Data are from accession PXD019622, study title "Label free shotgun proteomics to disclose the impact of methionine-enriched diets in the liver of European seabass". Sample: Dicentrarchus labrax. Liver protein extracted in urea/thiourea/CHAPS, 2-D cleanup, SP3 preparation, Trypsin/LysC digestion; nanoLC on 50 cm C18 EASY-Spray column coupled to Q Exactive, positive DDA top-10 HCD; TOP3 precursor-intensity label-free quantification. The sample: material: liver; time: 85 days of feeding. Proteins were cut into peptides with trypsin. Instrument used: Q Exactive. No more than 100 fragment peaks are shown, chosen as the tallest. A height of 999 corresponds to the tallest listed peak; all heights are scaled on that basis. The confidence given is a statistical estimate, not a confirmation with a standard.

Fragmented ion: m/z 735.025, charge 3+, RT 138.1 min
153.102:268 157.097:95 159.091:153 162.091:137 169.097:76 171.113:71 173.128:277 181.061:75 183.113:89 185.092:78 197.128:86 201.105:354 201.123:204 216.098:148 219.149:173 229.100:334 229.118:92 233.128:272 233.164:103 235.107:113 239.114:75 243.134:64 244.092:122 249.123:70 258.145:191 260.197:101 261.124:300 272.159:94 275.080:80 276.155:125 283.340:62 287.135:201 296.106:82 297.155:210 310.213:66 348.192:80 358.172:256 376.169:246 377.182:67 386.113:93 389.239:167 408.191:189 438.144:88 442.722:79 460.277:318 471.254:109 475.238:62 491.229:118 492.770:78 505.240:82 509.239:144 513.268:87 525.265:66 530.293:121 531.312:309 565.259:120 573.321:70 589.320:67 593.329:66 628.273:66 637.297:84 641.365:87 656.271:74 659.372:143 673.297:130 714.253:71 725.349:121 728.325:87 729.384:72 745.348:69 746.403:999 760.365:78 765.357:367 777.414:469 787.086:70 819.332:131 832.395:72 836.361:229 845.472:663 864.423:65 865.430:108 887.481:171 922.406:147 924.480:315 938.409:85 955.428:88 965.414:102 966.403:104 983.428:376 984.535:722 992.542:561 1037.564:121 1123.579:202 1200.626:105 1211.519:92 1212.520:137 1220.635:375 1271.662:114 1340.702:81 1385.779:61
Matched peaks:
y2: 276.155
y3: 389.239
y4: 460.277
y5: 531.312
y6: 659.372
y7: 746.403
y8: 845.472
y9: 992.542
y10: 1123.579
y11: 1220.635
b2: 171.113
b5: 513.268
b6: 673.297
b7: 836.361
b8: 983.428
b10: 1211.519
y2-H2O: 258.145
y6-H2O: 641.365
y7-NH3: 729.384
b2-H2O: 153.102
b6-NH3: 656.271
b7-NH3: 819.332
b8-H2O: 965.414
b8-NH3: 966.403
a8: 955.428
SQA internal: 287.135
SQAA internal: 358.172
FPM internal: 376.169
YFP internal: 408.191
NC(+57.02)Y internal: 438.144
PMFV internal: 475.238
b10 isotope: 1212.520
Likeliest peptide: LGVENC(+57.02)YFPMFVSQAALEK - 99%
Modifications: carbamidomethylation on C6; Elemental formula: C100H151N23O29S2; Species: Dicentrarchus labrax; Residues the ladder does not order: L1-G2, V3-N5, E18-K19